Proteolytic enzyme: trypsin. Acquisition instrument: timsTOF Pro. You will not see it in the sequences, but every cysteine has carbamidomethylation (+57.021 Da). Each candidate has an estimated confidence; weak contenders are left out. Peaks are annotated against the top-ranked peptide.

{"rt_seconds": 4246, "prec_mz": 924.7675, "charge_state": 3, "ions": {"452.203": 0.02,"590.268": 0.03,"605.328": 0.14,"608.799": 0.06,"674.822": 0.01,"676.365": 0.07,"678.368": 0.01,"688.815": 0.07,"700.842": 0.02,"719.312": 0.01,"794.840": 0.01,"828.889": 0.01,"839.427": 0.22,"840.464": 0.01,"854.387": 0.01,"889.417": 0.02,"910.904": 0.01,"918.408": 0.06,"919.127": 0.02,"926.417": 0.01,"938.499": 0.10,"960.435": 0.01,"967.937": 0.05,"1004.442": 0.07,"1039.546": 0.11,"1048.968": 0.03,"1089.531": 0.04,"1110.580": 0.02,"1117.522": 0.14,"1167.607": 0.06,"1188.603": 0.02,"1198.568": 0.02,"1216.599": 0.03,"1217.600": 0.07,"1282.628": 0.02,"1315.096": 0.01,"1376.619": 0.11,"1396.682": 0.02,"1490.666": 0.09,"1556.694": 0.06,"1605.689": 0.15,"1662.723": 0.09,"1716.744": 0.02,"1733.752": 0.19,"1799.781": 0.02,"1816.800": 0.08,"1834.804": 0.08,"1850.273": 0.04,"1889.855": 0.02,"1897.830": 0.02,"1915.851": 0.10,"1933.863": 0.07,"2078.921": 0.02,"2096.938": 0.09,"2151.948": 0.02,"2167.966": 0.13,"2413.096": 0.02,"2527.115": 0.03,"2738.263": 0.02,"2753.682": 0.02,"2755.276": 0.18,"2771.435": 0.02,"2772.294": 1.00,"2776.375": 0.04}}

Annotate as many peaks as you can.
{"605.328": "y5", "676.365": "y6 +A", "839.427": "y7 +Y", "938.499": "y8 +V", "1039.546": "y9 +T", "1110.580": "y10 +A", "1167.607": "y11 +G", "1282.628": "y12 +D", "1396.682": "y13 +N", "1556.694": "y14 +C", "590.268": "b5", "719.312": "b6 +E", "889.417": "b8 +GI", "1004.442": "b9 +D", "1117.522": "b10 +I", "1216.599": "b11 +V", "608.799": "b11^2", "1376.619": "b12 +C", "688.815": "b12^2", "1490.666": "b13 +N", "1605.689": "b14 +D", "1662.723": "b15 +G", "1733.752": "b16 +A", "1834.804": "b17 +T", "1933.863": "b18 +V", "2096.938": "b19 +Y", "1048.968": "b19^2", "2167.966": "b20 +A", "2527.115": "b23 +PFD", "1198.568": "b11-18", "794.840": "b14-17^2", "1716.744": "b16-17", "1816.800": "b17-18", "1915.851": "b18-18", "2078.921": "b19-18", "1089.531": "a10", "1188.603": "a11", "2772.294": "precursor"}

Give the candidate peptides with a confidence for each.
TDHVHEGIDIVCNDGATVYAPFDVK
Reliability: confident

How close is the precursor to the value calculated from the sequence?
With a calculated m/z of 924.7693, the error comes to -2.0 ppm.

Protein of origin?
Leukocyte cell-derived chemotaxin 2 (A0A8C7PIA7, Oncorhynchus mykiss), residues 47 to 71; it is shared, with other genes numbering 2.